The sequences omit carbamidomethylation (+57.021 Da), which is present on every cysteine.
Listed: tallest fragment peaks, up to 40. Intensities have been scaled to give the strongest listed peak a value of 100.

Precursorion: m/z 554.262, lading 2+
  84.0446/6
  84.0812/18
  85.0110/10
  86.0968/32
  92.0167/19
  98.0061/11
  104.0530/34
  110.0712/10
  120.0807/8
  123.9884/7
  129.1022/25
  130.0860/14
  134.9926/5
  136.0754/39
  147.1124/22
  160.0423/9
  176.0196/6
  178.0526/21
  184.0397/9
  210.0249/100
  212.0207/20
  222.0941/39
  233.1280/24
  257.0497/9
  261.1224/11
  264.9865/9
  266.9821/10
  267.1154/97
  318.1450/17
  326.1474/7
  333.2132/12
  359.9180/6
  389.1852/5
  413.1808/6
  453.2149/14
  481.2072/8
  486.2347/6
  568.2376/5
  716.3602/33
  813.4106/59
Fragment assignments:
147.1124 y1
333.2132 y3
716.3602 y6
813.4106 y7
129.1022 y1-H2O
130.0860 y1-NH3
267.1154 a2
318.1450 internal PYG
481.2072 internal YPYG
568.2376 internal PYGYS
84.0812 Imm-K-NH3
104.0530 Imm-M
136.0754 Imm-Y
Peptide call: MYPYGYSVK
Reliability: almost certain, 99%
Mods: none
Calculated monoisotopic mass: 1106.5107 Da
Bonds covered: 4 of 8
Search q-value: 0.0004
Protein match: Carboxypeptidase A4 (CPA4, Q9UI42)
Protein positions: 315-323
Measured neutral mass: 1106.509 Da
Specificity: one end was not made by the enzyme

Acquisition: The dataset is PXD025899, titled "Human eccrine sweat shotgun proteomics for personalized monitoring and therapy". Species: Homo sapiens. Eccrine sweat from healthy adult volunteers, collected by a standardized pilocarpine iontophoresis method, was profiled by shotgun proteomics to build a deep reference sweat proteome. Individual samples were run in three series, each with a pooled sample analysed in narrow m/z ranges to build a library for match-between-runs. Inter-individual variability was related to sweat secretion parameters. Sample conditions: material: eccrine sweat; clinical group: healthy. Enzyme: trypsin. Tandem mass spectra were obtained on Q Exactive Plus. Fragments with a clear isotope pattern were recalculated as singly charged ions.